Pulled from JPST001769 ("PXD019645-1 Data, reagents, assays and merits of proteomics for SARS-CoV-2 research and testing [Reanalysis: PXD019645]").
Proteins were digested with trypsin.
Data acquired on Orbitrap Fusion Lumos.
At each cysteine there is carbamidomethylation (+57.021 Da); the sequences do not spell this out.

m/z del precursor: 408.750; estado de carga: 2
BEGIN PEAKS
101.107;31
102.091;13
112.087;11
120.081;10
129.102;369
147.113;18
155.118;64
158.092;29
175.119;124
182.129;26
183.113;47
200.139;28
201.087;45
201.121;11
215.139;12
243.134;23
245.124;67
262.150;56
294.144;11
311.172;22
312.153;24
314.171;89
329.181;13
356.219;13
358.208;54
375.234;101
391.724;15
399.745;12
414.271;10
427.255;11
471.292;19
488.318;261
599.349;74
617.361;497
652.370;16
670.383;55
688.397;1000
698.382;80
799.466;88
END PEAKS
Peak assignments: 101.107 = a1; 112.087 = Imm-R-NH3; 158.092 = y1-NH3; 175.119 = y1; 182.129 = b2-H2O; 183.113 = b2-NH3; 200.139 = b2; 201.087 = int AE; 201.121 = int LS; 215.139 = int EL-CO; 243.134 = int EL; 245.124 = y2-NH3; 262.150 = y2; 311.172 = b3-H2O; 312.153 = b3-NH3; 314.171 = int AEL; 329.181 = b3; 356.219 = int ELL; 358.208 = y3-NH3; 375.234 = y3; 399.745 = prec-H2O²⁺; 427.255 = int AELL; 471.292 = y4-NH3; 488.318 = y4; 599.349 = y5-H2O; 617.361 = y5; 670.383 = y6-H2O; 688.397 = y6
Candidate: KAELLSR, 99%
Elemental formula: C35H65N11O11
Share of listed intensity explained: 80%
Bond coverage: 6 of 6
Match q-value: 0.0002
Precursor neutral mass: 815.485 Da